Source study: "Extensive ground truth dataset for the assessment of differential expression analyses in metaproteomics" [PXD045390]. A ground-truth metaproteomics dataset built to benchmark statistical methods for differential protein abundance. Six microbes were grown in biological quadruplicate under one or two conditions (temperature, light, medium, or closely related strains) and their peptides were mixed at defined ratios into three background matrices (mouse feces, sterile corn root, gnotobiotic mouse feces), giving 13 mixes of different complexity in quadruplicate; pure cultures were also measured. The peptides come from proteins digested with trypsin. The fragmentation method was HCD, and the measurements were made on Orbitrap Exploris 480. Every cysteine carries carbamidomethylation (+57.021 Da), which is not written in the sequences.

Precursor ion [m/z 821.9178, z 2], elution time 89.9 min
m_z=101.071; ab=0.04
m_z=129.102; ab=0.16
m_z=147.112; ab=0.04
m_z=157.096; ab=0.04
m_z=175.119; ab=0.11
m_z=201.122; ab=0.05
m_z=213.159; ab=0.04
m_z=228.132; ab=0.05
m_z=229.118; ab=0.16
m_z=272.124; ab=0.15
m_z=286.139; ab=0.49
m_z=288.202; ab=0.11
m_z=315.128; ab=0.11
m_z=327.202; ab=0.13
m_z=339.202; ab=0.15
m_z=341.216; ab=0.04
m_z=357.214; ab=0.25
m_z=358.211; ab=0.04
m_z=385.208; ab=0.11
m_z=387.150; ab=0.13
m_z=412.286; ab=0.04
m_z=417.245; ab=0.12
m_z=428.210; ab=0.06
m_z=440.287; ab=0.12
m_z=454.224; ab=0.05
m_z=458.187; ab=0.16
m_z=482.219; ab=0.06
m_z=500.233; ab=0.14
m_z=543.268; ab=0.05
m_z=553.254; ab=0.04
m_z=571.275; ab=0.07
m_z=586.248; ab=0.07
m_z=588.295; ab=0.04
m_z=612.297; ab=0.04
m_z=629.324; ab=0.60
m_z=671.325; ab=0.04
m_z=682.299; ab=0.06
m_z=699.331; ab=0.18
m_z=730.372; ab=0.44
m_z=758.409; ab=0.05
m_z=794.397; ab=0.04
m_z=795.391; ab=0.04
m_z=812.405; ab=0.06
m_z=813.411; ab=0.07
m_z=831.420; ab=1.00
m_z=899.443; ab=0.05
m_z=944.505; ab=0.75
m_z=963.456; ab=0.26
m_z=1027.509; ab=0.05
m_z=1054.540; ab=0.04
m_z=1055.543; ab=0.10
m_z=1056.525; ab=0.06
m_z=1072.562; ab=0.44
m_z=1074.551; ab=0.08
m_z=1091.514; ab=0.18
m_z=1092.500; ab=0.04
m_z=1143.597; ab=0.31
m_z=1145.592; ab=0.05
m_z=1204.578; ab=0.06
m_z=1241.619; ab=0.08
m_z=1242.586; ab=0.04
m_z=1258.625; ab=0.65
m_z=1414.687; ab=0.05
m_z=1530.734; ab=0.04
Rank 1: IDGVDAQLTTPDELR
P(correct): 99%
Mods: none; Formula: C69H115N19O27; Error: +0.0 ppm; Bond coverage: 12 of 14; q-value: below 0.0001
Fragment assignments: 101.07 is Imm-Q, 129.10 is internal GV-CO, 157.10 is internal GV, 175.12 is y1, 201.12 is a2, 229.12 is b2, 272.12 is internal DGV, 286.14 is b3, 288.20 is y2, 315.13 is internal DAQ, 357.21 is a4, 385.21 is b4, 387.15 is internal DGVD, 417.25 is y3, 428.21 is internal DAQL, 482.22 is b5-H2O, 500.23 is b5, 571.28 is b6, 612.30 is y5-NH3, 629.32 is y5, 682.30 is b7-NH3, 699.33 is b7, 730.37 is y6, 794.40 is b8-H2O, 795.39 is b8-NH3, 813.41 is precursor-NH3(2+), 831.42 is y7, 944.51 is y8, 1055.54 is y9-NH3, 1072.56 is y9, 1143.60 is y10, 1258.63 is y11